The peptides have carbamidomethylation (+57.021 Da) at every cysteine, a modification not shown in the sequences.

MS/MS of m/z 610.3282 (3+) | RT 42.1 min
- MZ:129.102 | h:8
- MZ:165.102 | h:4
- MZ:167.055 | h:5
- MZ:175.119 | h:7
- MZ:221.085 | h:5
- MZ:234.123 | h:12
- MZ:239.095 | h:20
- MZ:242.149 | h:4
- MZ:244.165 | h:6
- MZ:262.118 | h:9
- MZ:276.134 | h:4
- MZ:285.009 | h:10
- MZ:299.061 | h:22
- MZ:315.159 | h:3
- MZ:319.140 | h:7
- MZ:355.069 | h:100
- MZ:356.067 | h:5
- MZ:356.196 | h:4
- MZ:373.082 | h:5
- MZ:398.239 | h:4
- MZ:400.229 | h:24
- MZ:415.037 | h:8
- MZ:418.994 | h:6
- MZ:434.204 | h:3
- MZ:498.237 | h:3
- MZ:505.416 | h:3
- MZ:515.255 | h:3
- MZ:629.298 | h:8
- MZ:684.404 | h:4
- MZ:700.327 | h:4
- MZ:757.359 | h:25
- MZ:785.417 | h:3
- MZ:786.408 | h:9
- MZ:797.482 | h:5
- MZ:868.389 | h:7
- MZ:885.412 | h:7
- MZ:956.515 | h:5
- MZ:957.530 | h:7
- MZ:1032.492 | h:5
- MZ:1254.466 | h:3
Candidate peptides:
* IKQLNSLFQGANDGPAR (firm, 99%)
Formula: C79H129N25O25; Precursor mass error: +2.0 ppm; Cleavages seen: 9 of 16; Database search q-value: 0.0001; Source protein: Catalase core domain-containing protein (ASPBRDRAFT_208500, A0A1L9UDN4); Precursor neutral mass: 1827.963 Da; Stretches of unproven order: I1-S6, G14-A16
Peak labels: 175.119 [y1] | 400.229 [y4] | 515.255 [y5] | 629.298 [y6] | 315.159 [y6++] | 700.327 [y7] | 757.359 [y8] | 885.412 [y9] | 1032.492 [y10] | 684.404 [b6] | 797.482 [b7] | 498.237 [y5-NH3] | 868.389 [y9-NH3] | 434.204 [y9-H2O++]

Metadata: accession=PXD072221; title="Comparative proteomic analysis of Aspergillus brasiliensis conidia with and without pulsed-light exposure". The origin of the sample is Aspergillus brasiliensis CBS 101740. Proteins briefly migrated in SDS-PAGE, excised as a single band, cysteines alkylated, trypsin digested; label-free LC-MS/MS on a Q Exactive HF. The sample: strain: CBS 101740; material: conidia; treatment: pulsed light; dose: 1.24 J/cm2. Protein cleavage by trypsin. Source instrument: Q Exactive HF.